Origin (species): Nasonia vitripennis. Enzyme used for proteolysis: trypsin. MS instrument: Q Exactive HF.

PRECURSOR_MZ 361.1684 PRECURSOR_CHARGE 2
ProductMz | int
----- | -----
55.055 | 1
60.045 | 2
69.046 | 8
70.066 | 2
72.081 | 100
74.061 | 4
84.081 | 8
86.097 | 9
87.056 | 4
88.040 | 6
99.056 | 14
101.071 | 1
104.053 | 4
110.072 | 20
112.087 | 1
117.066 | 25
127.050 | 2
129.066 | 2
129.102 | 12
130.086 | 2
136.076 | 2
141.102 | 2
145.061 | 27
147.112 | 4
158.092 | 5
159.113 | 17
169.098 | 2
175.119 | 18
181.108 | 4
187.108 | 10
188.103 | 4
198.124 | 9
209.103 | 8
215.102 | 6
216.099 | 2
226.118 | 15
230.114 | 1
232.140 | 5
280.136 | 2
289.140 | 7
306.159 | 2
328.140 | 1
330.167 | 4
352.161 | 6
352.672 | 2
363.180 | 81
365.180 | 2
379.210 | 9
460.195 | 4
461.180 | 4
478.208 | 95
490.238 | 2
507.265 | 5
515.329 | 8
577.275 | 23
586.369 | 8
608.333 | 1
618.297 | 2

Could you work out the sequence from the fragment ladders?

The neutral mass is 720.322 Da for the 2+ precursor at m/z 361.1684.

y series (read from the C-terminus; start 19.018, water plus a proton):
y1 175.119: +156.101 = R
y2 306.159: +131.040 = M
y3 363.180: +57.021 = G
y4 478.208: +115.028 = D
y5 577.275: +99.067 = V
Going from the last y ion to the whole peptide (MH+): 144.05 = maybe G + S; order not shown

Combined: [144.05 Da]VDGMR. These steps give only the mass of each gap.

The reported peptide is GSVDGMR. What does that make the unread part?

GS accounts for the 144.05 gap (calc. 144.053).
Total: 720.322 Da calculated, 720.322 Da from the precursor.

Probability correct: 99%
Assignments:
  60.05 immonium S
  72.08 immonium V
  88.04 immonium D
  104.05 immonium M
  112.09 immonium R-NH3
  117.07 a2
  127.05 b2-H2O
  145.06 b2
  158.09 y1-NH3
  159.11 int. SV-CO
  169.10 int. SV-H2O
  175.12 y1
  187.11 int. SV
  215.10 int. VD
  226.12 b3-H2O
  280.14 y5-H2O 2+
  289.14 y5 2+
  306.16 y2
  352.16 parent-H2O 2+
  363.18 y3
  460.20 y4-H2O
  461.18 y4-NH3
  478.21 y4
  577.28 y5